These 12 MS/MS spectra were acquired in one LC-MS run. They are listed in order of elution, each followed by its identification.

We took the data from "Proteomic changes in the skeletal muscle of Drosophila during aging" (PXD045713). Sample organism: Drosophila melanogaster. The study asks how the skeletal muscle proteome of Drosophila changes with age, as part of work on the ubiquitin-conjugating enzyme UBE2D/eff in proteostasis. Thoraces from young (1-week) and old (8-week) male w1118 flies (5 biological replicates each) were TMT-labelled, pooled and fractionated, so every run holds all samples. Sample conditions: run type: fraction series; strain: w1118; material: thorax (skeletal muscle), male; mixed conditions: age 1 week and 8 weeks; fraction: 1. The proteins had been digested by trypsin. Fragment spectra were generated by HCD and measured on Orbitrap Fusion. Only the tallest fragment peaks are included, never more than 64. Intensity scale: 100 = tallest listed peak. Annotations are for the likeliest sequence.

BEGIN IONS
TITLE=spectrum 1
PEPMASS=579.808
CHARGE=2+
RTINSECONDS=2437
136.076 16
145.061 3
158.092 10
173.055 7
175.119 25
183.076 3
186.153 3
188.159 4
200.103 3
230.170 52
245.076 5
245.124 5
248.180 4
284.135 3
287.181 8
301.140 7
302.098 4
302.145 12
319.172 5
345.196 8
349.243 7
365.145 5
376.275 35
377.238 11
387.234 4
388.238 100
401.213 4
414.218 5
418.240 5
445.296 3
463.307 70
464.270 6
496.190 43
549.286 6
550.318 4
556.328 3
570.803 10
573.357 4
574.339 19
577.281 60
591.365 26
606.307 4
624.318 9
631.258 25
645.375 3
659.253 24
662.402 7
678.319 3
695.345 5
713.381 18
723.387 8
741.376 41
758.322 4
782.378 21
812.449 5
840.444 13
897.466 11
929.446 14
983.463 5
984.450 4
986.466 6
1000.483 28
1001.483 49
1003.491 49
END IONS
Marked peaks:
175.12 → y1 +R
319.17 → y3 +GS
418.24 → y4 +V
695.35 → y6 +NY
782.38 → y7 +S
377.24 → b1 +(tmt)-F
464.27 → b2 +S
741.38 → b4 +NY
840.44 → b5 +V
897.47 → b6 +G
158.09 → y1-NH3
245.12 → y2-NH3
302.15 → y3-NH3
401.21 → y4-NH3
678.32 → y6-NH3
349.24 → a1
550.32 → a3
713.38 → a4
812.45 → a5
570.80 → p-H2O 2+
365.15 → SNY internal
136.08 → immonium Y
230.17 → tag ion
Peptide matches: {"(tmt)-FSNYVGSR": "99%"}

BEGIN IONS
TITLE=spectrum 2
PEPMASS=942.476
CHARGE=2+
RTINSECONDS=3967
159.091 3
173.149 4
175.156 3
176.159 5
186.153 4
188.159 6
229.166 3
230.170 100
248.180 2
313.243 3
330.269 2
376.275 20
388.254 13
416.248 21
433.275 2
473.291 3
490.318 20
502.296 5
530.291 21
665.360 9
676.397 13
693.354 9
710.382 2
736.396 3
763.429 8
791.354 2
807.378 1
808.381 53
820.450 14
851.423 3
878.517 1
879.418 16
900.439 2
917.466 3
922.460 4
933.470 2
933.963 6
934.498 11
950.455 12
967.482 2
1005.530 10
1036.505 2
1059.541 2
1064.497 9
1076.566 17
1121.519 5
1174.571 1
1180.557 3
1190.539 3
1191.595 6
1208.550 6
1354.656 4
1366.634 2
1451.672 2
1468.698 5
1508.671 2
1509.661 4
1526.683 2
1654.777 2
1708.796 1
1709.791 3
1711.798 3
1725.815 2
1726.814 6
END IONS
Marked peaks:
376.28 → y1 +K(tmt)
490.32 → y2 +N
676.40 → y3 +W
763.43 → y4 +S
820.45 → y5 +G
934.50 → y6 +N
1005.53 → y7 +A
1076.57 → y8 +A
1191.60 → y9 +D
1354.66 → y10 +Y
1468.70 → y11 +N
416.25 → b1 +(tmt)-W
530.29 → b2 +N
693.35 → b3 +Y
808.38 → b4 +D
879.42 → b5 +A
950.46 → b6 +A
1064.50 → b7 +N
1121.52 → b8 +G
1208.55 → b9 +S
1508.67 → b11 +WN
473.29 → y2-NH3
917.47 → y6-NH3
1059.54 → y8-NH3
1174.57 → y9-NH3
1451.67 → y11-NH3
791.35 → b4-NH3
1190.54 → b9-H2O
388.25 → a1
502.30 → a2
665.36 → a3
851.42 → a5
922.46 → a6
1036.51 → a7
1180.56 → a9
933.47 → p-H2O 2+
933.96 → p-NH3 2+
159.09 → immonium W
230.17 → tag ion
Peptide matches: {"(tmt)-WNYDAANGSWNK(tmt)": "99%"}

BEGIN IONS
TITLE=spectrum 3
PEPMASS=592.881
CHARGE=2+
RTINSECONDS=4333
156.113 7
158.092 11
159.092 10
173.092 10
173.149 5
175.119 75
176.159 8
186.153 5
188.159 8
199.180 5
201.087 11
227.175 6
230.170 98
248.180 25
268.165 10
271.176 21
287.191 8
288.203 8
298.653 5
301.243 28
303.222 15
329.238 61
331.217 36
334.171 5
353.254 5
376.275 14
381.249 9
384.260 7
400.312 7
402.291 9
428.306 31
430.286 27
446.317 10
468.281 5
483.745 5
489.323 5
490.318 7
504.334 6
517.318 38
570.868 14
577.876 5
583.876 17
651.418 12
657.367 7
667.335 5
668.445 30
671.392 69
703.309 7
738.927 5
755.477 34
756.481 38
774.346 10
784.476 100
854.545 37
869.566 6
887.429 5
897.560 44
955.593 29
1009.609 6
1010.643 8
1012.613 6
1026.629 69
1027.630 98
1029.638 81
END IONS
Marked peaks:
175.12 → y1 +R
288.20 → y2 +L
668.45 → y6
755.48 → y7 +S
854.55 → y8 +V
331.22 → b1 +(tmt)-T
430.29 → b2 +V
517.32 → b3 +S
671.39 → b5 +PG
784.48 → b6 +L
897.56 → b7 +I
1010.64 → b8 +L
158.09 → y1-NH3
271.18 → y2-NH3
384.26 → y3-NH3
651.42 → y6-NH3
303.22 → a1
402.29 → a2
489.32 → a3
756.48 → a6
869.57 → a7
583.88 → p-H2O 2+
199.18 → LI-CO internal
227.18 → LI internal
268.17 → PGL internal
381.25 → PGLI internal
230.17 → tag ion
Peptide matches: {"(tmt)-TVSPGLILR": "99%"}

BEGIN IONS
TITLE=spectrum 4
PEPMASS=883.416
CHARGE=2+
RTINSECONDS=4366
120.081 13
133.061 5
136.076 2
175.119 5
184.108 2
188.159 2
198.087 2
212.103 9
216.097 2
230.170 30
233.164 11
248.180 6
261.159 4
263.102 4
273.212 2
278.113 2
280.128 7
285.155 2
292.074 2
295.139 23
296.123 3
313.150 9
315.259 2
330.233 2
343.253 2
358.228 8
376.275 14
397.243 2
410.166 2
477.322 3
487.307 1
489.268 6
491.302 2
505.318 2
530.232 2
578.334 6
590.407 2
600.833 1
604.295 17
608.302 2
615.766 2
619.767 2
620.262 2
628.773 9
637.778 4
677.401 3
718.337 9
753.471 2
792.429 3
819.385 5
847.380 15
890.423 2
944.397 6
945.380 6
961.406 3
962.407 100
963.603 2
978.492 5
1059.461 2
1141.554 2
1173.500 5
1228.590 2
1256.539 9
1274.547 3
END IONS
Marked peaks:
133.06 → y1 +N
280.13 → y2 +F
358.23 → b1 +(tmt)-Q
489.27 → b2 +M
604.30 → b3 +D
718.34 → b4 +N
847.38 → b5 +E
962.41 → b6 +D
1059.46 → b7 +P
1173.50 → b8 +N
1274.55 → b9 +T
263.10 → y2-NH3
944.40 → b6-H2O
945.38 → b6-NH3
1256.54 → b9-H2O
330.23 → a1
819.39 → a5
184.11 → PN-CO internal
198.09 → NT-H2O internal
212.10 → PN internal
216.10 → NT internal
233.16 → LF-CO internal
261.16 → LF internal
295.14 → PNT-H2O internal
313.15 → PNT internal
120.08 → immonium F
230.17 → tag ion
Peptide matches: {"(tmt)-QMDNEDPNTVLFN": "99%"}

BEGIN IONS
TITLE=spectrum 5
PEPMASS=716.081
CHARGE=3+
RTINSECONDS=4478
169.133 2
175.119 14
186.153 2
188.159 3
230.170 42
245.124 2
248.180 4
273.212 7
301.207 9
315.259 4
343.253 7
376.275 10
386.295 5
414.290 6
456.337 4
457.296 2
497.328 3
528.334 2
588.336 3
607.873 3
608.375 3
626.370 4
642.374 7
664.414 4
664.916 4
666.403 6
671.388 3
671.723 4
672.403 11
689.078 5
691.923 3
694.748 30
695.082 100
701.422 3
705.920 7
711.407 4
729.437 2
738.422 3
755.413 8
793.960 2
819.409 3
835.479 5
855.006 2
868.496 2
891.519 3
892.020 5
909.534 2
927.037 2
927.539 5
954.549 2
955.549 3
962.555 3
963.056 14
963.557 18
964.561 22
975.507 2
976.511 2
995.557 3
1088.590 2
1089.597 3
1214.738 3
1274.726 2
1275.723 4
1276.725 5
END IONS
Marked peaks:
175.12 → y1 +R
672.40 → y6
1214.74 → y9 +GQK(tmt)
607.87 → y9 2+
664.41 → y10 2+ +I
301.21 → b1 +(tmt)-A
414.29 → b2 +L
819.41 → b5 +M(ox)EE
245.12 → y2-NH3
497.33 → b3-CH4SO
626.37 → b4-CH4SO
755.41 → b5-CH4SO
868.50 → b6-CH4SO
273.21 → a1
386.30 → a2
694.75 → p-CH4SO 3+
230.17 → tag ion
608.38 → y9 2+ isotope
664.92 → y10 2+ isotope
Peptide matches: {"(tmt)-ALM(ox)EEIGQK(tmt)PVTLSR": "90%"}

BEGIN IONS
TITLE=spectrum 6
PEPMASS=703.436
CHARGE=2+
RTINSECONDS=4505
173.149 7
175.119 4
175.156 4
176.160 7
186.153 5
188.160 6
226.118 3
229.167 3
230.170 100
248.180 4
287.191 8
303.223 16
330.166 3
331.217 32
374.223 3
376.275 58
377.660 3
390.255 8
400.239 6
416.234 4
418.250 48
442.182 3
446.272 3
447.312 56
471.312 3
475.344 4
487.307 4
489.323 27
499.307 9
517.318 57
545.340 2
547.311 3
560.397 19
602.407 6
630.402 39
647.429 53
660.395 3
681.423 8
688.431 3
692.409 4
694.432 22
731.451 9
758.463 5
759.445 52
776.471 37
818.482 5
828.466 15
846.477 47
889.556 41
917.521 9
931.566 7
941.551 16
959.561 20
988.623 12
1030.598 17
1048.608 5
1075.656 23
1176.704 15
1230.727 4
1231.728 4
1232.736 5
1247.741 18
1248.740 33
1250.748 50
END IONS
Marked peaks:
376.28 → y1 +K(tmt)
447.31 → y2 +A
560.40 → y3 +I
647.43 → y4 +S
776.47 → y5 +E
889.56 → y6 +L
988.62 → y7 +V
1075.66 → y8 +S
331.22 → b1 +(tmt)-T
418.25 → b2 +S
517.32 → b3 +V
630.40 → b4 +L
759.45 → b5 +E
846.48 → b6 +S
959.56 → b7 +I
1030.60 → b8 +A
758.46 → y5-H2O
400.24 → b2-H2O
499.31 → b3-H2O
828.47 → b6-H2O
941.55 → b7-H2O
303.22 → a1
390.26 → a2
489.32 → a3
602.41 → a4
731.45 → a5
818.48 → a6
931.57 → a7
694.43 → p-H2O 2+
330.17 → LES internal
230.17 → tag ion
Peptide matches: {"(tmt)-TSVLESIAK(tmt)": "99%"}

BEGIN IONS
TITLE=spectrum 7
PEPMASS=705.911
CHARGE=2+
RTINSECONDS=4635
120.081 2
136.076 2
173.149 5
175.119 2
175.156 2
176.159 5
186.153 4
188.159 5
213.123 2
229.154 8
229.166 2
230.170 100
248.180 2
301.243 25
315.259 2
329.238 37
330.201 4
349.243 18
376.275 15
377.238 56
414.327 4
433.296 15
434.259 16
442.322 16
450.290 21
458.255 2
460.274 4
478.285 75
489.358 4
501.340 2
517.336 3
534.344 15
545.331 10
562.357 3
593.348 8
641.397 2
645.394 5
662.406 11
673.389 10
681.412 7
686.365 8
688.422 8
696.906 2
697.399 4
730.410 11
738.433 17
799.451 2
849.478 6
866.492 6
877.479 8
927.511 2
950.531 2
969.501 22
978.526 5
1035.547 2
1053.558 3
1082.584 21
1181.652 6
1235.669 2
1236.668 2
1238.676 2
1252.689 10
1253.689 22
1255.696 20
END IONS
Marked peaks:
376.28 → y1 +K[+229.1629]
433.30 → y2 +G
534.34 → y3 +T
681.41 → y4 +F
738.43 → y5 +G
866.49 → y6 +Q
969.50 → y7 +C
1082.58 → y8 +I
329.24 → b1 +[+229.1629]-V
442.32 → b2 +I
545.33 → b3 +C
673.39 → b4 +Q
730.41 → b5 +G
877.48 → b6 +F
978.53 → b7 +T
1035.55 → b8 +G
301.24 → a1
414.33 → a2
517.34 → a3
645.39 → a4
849.48 → a6
950.53 → a7
696.91 → p-H2O 2+
697.40 → p-NH3 2+
120.08 → immonium F
230.17 → tag ion
Peptide matches: {"[+229.1629]-VICQGFTGK[+229.1629]": "90%"}

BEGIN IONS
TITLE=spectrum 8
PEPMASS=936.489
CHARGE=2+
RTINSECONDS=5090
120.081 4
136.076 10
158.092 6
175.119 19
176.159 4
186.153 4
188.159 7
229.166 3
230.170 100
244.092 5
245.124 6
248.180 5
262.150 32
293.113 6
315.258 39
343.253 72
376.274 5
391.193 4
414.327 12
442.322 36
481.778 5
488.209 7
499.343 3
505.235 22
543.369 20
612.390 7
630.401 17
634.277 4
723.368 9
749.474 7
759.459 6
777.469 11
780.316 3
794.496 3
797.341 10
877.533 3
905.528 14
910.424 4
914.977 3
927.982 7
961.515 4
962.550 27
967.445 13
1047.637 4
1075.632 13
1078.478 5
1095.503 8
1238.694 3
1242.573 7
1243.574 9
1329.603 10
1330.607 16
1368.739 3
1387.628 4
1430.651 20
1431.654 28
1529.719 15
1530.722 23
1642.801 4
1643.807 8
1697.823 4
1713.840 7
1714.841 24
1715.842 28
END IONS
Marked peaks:
175.12 → y1 +R
262.15 → y2 +S
391.19 → y3 +E
505.24 → y4 +N
634.28 → y5 +E
797.34 → y6 +Y
910.42 → y7 +I
967.45 → y8 +G
1095.50 → y9 +Q
1242.57 → y10 +F
1329.60 → y11 +S
1430.65 → y12 +T
1529.72 → y13 +V
343.25 → b1 +(tmt)-L
442.32 → b2 +V
543.37 → b3 +T
630.40 → b4 +S
777.47 → b5 +F
905.53 → b6 +Q
962.55 → b7 +G
1075.63 → b8 +I
1238.69 → b9 +Y
158.09 → y1-NH3
245.12 → y2-NH3
488.21 → y4-NH3
780.32 → y6-NH3
1078.48 → y9-NH3
612.39 → b4-H2O
759.46 → b5-H2O
315.26 → a1
414.33 → a2
749.47 → a5
877.53 → a6
1047.64 → a8
927.98 → p-NH3 2+
244.09 → EN internal
293.11 → YE internal
120.08 → immonium F
136.08 → immonium Y
230.17 → tag ion
1243.57 → y10 isotope
1330.61 → y11 isotope
1431.65 → y12 isotope
1530.72 → y13 isotope
Peptide matches: {"(tmt)-LVTSFQGIYENESR": "99%"}

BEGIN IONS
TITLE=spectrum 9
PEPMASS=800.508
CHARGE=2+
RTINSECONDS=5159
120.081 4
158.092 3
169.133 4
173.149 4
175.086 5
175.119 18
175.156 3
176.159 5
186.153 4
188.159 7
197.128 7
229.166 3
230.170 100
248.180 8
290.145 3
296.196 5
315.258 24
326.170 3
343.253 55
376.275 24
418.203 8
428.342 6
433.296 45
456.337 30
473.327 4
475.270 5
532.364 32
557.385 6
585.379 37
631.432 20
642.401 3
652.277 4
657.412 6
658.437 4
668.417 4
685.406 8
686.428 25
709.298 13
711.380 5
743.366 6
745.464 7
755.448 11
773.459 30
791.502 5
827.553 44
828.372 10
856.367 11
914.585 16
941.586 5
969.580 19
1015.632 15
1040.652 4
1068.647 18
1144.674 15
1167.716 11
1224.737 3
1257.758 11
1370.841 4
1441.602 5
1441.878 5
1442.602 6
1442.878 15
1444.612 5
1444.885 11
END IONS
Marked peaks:
376.28 → y1 +K(tmt)
433.30 → y2 +G
532.36 → y3 +V
631.43 → y4 +V
827.55 → y6 +PV
914.59 → y7 +S
1015.63 → y8 +T
1144.67 → y9 +E
1257.76 → y10 +I
343.25 → b1 +(tmt)-L
456.34 → b2 +I
585.38 → b3 +E
686.43 → b4 +T
773.46 → b5 +S
969.58 → b7 +PV
1068.65 → b8 +V
1167.72 → b9 +V
1224.74 → b10 +G
668.42 → b4-H2O
755.45 → b5-H2O
315.26 → a1
428.34 → a2
557.39 → a3
745.46 → a5
941.59 → a7
1040.65 → a8
791.50 → p-H2O 2+
169.13 → PV-CO internal
197.13 → PV internal
296.20 → PVV internal
230.17 → tag ion
Peptide matches: {"(tmt)-LIETSPVVVGK(tmt)": "99%"}

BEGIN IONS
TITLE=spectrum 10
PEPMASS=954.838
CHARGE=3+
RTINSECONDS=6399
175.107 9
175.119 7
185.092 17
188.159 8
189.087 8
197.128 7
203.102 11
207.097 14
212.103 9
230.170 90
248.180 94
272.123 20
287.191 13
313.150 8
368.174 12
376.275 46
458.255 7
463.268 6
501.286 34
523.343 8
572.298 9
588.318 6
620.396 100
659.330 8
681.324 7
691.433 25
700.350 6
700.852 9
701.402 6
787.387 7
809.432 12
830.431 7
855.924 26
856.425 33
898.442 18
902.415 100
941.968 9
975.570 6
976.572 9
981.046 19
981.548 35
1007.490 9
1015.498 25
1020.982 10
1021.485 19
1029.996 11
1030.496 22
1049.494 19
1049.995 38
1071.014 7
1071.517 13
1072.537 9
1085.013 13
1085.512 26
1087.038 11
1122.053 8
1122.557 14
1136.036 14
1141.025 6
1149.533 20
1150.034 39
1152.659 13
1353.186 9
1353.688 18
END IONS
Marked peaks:
376.28 → y1 +K(tmt)
523.34 → y2 +F
620.40 → y3 +P
691.43 → y4 +A
1152.66 → y8
981.05 → y15 2+
287.19 → b1 +(tmt)-G
458.26 → b4 +GGG
572.30 → b6 +GG
659.33 → b7 +S
787.39 → b8 +Q
902.42 → b9 +D
1015.50 → b10 +L
700.35 → b13 2+ +PMR
855.92 → b16 2+ +PVD
1030.00 → b19 2+ +FSN
1122.05 → b21 2+ +LA
1020.98 → b19-H2O 2+
1021.49 → b19-NH3 2+
230.17 → tag ion
700.85 → b13 2+ isotope
856.43 → b16 2+ isotope
981.55 → y15 2+ isotope
1030.50 → b19 2+ isotope
1122.56 → b21 2+ isotope
Peptide matches: {"(tmt)-GGGGGGSQDLPMRPVDFSNLAPFK(tmt)": "99%"}

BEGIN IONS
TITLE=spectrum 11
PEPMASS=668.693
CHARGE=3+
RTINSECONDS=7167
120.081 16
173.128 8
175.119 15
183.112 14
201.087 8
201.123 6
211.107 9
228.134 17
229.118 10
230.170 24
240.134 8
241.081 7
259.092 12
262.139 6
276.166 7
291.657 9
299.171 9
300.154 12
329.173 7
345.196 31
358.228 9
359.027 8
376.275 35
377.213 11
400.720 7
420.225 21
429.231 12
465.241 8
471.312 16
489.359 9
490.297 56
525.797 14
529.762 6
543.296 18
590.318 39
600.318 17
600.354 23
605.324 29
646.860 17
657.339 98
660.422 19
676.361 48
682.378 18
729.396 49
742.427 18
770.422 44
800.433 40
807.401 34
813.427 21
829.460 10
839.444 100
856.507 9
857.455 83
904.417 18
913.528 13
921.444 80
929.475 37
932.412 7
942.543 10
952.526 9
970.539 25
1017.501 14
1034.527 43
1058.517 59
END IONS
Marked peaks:
175.12 → y1 +R
276.17 → y2 +T
377.21 → y3 +T
490.30 → y4 +L
605.32 → y5 +D
676.36 → y6 +A
807.40 → y7 +M
921.44 → y8 +N
1034.53 → y9 +L
345.20 → b1 +(tmt)-D
543.30 → b3 +PT
600.32 → b4 +G
657.34 → b5 +G
770.42 → b6 +L
857.46 → b7 +S
970.54 → b8 +I
904.42 → y8-NH3
1017.50 → y9-NH3
839.44 → b7-H2O
952.53 → b8-H2O
742.43 → a6
829.46 → a7
942.54 → a8
173.13 → LS-CO internal
183.11 → LS-H2O internal
201.12 → LS internal
228.13 → LN internal
229.12 → DL internal
300.15 → ADL internal
230.17 → tag ion
Peptide matches: {"(tmt)-DPTGGLSILNMADLTTR": "99%"}

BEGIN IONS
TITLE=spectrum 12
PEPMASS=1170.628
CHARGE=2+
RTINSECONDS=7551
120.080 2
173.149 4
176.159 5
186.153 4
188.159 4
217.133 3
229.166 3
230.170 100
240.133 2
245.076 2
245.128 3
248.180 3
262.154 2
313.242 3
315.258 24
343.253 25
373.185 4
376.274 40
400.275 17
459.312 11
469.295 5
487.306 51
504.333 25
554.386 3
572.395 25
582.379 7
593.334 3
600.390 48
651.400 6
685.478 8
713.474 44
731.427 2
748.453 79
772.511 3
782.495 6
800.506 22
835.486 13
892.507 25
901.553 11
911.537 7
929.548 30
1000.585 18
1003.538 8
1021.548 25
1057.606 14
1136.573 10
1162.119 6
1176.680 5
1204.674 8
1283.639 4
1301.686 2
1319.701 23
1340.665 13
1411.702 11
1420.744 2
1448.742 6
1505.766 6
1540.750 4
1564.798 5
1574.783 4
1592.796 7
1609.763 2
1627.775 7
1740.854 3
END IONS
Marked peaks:
376.27 → y1 +K(tmt)
504.33 → y2 +Q
651.40 → y3 +F
748.45 → y4 +P
835.49 → y5 +S
892.51 → y6 +G
1021.55 → y7 +E
1136.57 → y8 +D
1283.64 → y9 +F
1340.67 → y10 +G
1411.70 → y11 +A
1540.75 → y12 +E
1627.78 → y13 +S
1740.85 → y14 +L
343.25 → b1 +(tmt)-I
400.28 → b2 +G
487.31 → b3 +S
600.39 → b4 +L
713.47 → b5 +L
800.51 → b6 +S
929.55 → b7 +E
1000.59 → b8 +A
1057.61 → b9 +G
1204.67 → b10 +F
1319.70 → b11 +D
1448.74 → b12 +E
1505.77 → b13 +G
1592.80 → b14 +S
731.43 → y4-NH3
1003.54 → y7-H2O
1609.76 → y13-H2O
469.30 → b3-H2O
582.38 → b4-H2O
782.50 → b6-H2O
911.54 → b7-H2O
1301.69 → b11-H2O
1574.78 → b14-H2O
315.26 → a1
459.31 → a3
572.40 → a4
685.48 → a5
772.51 → a6
901.55 → a7
1176.68 → a10
1420.74 → a12
1564.80 → a14
1162.12 → p-NH3 2+
217.13 → PF-CO internal
245.08 → DE internal
245.13 → PF internal
373.19 → PFQ internal
120.08 → immonium F
230.17 → tag ion
Peptide matches: {"(tmt)-IGSLLSEAGFDEGSPFQK(tmt)": "99%"}